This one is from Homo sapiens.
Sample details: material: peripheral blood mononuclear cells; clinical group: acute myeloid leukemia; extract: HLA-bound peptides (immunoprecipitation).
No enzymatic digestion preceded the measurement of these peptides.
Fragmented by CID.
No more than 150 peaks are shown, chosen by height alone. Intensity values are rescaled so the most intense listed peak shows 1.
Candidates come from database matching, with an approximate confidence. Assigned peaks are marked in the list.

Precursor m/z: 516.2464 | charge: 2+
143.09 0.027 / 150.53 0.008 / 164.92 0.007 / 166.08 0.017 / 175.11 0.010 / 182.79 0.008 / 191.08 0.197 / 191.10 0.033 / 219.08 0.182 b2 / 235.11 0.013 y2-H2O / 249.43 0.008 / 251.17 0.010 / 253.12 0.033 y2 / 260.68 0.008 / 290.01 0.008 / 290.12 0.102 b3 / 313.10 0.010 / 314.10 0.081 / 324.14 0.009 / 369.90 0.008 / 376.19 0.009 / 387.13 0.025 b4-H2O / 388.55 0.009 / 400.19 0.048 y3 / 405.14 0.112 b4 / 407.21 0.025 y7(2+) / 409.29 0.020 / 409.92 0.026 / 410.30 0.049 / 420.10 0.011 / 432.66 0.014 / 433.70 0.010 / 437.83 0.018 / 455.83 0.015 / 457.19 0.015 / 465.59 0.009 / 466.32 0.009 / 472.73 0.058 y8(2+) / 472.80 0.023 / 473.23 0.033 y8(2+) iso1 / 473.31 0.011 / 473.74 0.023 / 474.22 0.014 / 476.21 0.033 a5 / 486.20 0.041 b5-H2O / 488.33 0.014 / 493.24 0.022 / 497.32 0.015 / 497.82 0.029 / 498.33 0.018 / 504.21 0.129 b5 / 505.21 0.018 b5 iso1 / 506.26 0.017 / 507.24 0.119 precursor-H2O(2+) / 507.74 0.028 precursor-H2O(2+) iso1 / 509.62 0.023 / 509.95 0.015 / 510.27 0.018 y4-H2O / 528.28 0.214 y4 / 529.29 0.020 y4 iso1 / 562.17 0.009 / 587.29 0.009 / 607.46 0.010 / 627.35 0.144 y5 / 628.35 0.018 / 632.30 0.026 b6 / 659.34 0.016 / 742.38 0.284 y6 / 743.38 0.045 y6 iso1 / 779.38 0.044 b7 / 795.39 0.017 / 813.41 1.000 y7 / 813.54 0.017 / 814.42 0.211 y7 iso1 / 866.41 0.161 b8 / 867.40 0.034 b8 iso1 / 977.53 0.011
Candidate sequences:
- SMADVKFSF (99%)
PTMs: none; Molecular formula: C47H70N10O14S; Precursor error: -1.1 ppm; Share of listed intensity explained: 76%